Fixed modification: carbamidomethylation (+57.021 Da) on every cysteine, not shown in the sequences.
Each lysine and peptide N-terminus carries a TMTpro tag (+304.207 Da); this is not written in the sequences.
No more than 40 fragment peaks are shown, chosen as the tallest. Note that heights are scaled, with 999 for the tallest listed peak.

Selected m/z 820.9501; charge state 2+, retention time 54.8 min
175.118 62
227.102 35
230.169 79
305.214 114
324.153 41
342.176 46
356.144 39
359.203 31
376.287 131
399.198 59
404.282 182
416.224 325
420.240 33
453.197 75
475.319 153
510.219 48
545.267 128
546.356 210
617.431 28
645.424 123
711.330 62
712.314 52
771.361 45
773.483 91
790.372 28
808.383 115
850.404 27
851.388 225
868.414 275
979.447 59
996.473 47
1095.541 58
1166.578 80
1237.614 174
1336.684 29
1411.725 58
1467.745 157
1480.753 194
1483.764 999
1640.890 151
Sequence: VAAVQPPEEGPSR (very strong, 99%)
Precursor mass error: +0.1 ppm | Precursor neutral mass: 1639.886 Da
Annotated peaks: 175.118 = y1, 227.102 = internal PE, 305.214 = whole tag, 324.153 = internal PPE, 342.176 = y3-NH3, 356.144 = internal PEE, 359.203 = y3, 376.287 = a1, 399.198 = y4-NH3, 404.282 = b1, 416.224 = y4, 453.197 = internal PPEE, 475.319 = b2, 510.219 = internal PPEEG, 545.267 = y5, 546.356 = b3, 617.431 = a4, 645.424 = b4, 771.361 = y7, 773.483 = b5, 850.404 = y8-H2O, 851.388 = y8-NH3, 868.414 = y8, 979.447 = y9-NH3, 996.473 = y9, 1095.541 = y10, 1166.578 = y11, 1237.614 = y12, 1640.890 = precursor

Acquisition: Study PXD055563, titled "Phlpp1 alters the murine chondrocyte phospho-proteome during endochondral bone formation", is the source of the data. Sample origin: Mus musculus. Experimental condition: material: chondrocytes; extract: total protein (unenriched); fraction: 09. The protease here was trypsin. The experiment used Orbitrap Fusion Lumos as its mass spectrometer.